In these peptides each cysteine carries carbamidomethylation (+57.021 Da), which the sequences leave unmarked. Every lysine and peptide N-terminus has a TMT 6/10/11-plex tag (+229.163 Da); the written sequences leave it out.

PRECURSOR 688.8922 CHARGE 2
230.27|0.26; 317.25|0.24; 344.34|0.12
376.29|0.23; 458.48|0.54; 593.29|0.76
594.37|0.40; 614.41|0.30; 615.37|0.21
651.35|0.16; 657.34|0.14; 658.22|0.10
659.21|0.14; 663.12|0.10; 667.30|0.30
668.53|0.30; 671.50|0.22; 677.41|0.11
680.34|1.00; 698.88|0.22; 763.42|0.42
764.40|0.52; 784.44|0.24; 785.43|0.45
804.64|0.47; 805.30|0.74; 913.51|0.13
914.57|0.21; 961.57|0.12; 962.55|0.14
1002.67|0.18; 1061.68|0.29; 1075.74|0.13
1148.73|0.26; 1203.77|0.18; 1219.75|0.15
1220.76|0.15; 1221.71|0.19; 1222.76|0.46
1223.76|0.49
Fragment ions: 317.25 (b1) | 593.29 (b3) | 614.41 (y6) | 680.34 (precursor-H2O++) | 763.42 (b5) | 784.44 (y8) | 913.51 (y9) | 961.57 (b7)
Match: SFEVAPTLGAR (confidence 0.99)
Chemical formula: C59[13C]4H102N15[15N]O18
Theoretical neutral mass: 1375.7663 Da
Mass error: +2.6 ppm
Cleavages seen: 5 of 10
Protein's organism: Paratrimastix pyriformis
Observed mass: 1375.770 Da
Cleavage: one end was not made by the enzyme
Residues the ladder does not order: V4-A5, P6-T7, L8-R11

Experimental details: Source organism: Paratrimastix pyriformis. Conditions of this sample: material: cells; tmt channels: differential centrifugation subcellular fractions (LOPIT). The enzyme used for digestion was trypsin. Peptides were fragmented with CID and the spectra were recorded on Orbitrap Fusion. MS2 resolution: low (0.5 m/z tolerance).